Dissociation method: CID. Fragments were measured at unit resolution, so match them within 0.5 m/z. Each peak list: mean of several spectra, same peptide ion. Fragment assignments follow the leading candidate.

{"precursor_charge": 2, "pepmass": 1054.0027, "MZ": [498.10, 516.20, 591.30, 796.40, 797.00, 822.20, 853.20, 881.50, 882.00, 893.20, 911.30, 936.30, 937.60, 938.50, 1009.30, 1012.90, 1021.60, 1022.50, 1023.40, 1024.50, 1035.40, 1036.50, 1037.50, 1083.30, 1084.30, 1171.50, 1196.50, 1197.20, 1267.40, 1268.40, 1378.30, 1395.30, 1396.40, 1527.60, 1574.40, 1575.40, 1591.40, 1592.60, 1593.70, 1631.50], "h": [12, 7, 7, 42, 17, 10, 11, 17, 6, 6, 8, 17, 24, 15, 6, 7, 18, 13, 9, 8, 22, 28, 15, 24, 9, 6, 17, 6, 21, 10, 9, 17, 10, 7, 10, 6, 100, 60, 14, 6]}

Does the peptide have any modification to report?
Yes. To be listed: oxidation on M11 and carbamidomethylation on C13.

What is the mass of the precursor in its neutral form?
Computed: 2105.991 Da. Method: (m/z − 1.00728) × 2.

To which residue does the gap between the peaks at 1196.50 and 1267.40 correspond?
The gap is 70.90, which matches alanine (A), residue mass 71.04.

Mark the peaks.
591.30 y6 | 822.20 y8 +C[Carbamidomethyl]A | 936.30 y9 +N | 1083.30 y10 +M[Oxidation] | 1196.50 y11 +I | 1267.40 y12 +A | 1591.40 y15 +PVQ | 796.40 y15^2 | 881.50 y17^2 +GL | 516.20 b5 | 911.30 b9 | 1024.50 b10 +I | 1171.50 b11 +M[Oxidation] | 1631.50 b15 | 498.10 b5-18 | 1084.30 y10 13C | 1268.40 y12 13C | 1592.60 y15 13C

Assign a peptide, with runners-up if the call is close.
MTLGLPVQAIM[Oxidation]NC[Carbamidomethyl]ADNSGAK (99%)

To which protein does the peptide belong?
Large ribosomal subunit protein uL14A (rpl2301, P0CT60), residues 15 to 34 (other genes whose proteins hold it: 1).

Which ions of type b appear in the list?
b5, b9, b10, b11 and b15.

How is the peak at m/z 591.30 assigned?
m/z 591.30 corresponds to y6, i.e. the last 6 residues (DNSGAK), charge 1+.

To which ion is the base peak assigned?
The annotation at m/z 1591.40 is y15, which stands for the last 15 residues (PVQAIMNCADNSGAK), charge 1+.